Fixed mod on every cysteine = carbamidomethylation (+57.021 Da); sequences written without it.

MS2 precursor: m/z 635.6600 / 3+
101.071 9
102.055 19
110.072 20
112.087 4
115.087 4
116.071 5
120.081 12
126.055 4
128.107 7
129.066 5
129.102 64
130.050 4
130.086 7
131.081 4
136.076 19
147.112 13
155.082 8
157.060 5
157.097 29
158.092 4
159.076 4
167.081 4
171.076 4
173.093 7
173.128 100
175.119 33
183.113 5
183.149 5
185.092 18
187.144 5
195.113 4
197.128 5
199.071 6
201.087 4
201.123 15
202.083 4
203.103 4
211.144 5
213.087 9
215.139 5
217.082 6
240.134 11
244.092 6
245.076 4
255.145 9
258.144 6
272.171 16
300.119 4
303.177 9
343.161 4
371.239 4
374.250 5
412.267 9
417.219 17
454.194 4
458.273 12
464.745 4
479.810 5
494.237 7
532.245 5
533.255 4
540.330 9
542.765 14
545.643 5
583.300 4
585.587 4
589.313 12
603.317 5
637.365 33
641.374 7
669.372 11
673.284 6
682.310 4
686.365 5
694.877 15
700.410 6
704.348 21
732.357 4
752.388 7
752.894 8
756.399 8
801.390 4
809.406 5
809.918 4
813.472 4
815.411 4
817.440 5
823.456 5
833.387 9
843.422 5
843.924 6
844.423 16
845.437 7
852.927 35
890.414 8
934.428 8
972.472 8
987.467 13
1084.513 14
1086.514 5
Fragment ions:
m/z 175.119: y1+ +R
m/z 479.810: y8++
m/z 637.365: y11++ +GEE
m/z 694.877: y12++ +D
m/z 752.388: y13++ +D
m/z 809.406: y14++ +N
m/z 852.927: y15++ +S
m/z 201.123: b2+ +SI
m/z 158.092: y1-NH3+
m/z 700.410: y6-NH3+
m/z 686.365: y12-NH3++
m/z 843.924: y15-H2O++
m/z 844.423: y15-NH3++
m/z 183.113: b2-H2O+
m/z 173.128: a2+
m/z 102.055: imm. E
m/z 112.087: imm. R-NH3
m/z 752.894: y13++ isotope
Top hit: SISNDDGEEKIVTSVRR
Assignment confidence: 0.90
Formula: C77H133N25O31 | Calculated mass: 1903.9599 Da | Matched intensity: 33%

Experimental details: The sample was sourced from Homo sapiens. Sample conditions: material: peripheral blood mononuclear cells; treatment: inflammatory stimulation; extract: nuclear proteins; method: Q Exactive LC-MS/MS. Cleaved with trypsin. The fragments were produced by HCD.